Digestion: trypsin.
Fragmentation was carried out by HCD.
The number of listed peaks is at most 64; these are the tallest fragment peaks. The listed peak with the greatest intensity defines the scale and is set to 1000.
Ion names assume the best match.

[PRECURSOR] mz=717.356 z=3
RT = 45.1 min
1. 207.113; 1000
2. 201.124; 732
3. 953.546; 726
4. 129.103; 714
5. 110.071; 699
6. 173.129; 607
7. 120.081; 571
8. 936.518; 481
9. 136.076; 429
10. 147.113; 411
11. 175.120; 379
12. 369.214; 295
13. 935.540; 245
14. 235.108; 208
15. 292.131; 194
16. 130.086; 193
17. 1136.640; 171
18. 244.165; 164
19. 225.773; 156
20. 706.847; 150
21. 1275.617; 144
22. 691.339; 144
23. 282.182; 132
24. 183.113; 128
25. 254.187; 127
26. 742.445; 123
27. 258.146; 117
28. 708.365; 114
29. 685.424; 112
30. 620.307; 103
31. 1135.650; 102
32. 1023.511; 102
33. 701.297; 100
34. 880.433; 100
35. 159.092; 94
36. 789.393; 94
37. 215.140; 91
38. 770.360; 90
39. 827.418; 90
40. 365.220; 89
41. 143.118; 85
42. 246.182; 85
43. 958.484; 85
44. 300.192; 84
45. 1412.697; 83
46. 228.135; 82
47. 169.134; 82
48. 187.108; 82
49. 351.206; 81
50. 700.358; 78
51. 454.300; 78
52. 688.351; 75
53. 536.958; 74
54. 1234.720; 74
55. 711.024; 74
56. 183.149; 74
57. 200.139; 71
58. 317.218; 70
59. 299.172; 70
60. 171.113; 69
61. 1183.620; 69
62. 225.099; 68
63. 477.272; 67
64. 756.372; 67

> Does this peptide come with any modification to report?
No modifications to list.

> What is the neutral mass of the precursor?
The calculation (m/z − 1.00728) × 3 returns 2149.046 Da.

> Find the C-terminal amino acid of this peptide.
K (lysine).

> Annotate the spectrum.
110.071	H immonium
120.081	F immonium
129.103	y1-H2O
130.086	y1-NH3
136.076	Y immonium
147.113	y1
207.113	a2
215.140	y4-NH3++
235.108	b2
246.182	y2
258.146	int(GVT)
282.182	int(SLV-H2O)
292.131	b3
300.192	int(SLV)
688.351	y18+++
706.847	y12++
756.372	y13++
827.418	y7
880.433	y15++
958.484	y17++
1023.511	y18-NH3++
1275.617	y11
1412.697	y12

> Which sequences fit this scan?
{"SFGVTFVHGDLYDHESLVK": "99%"}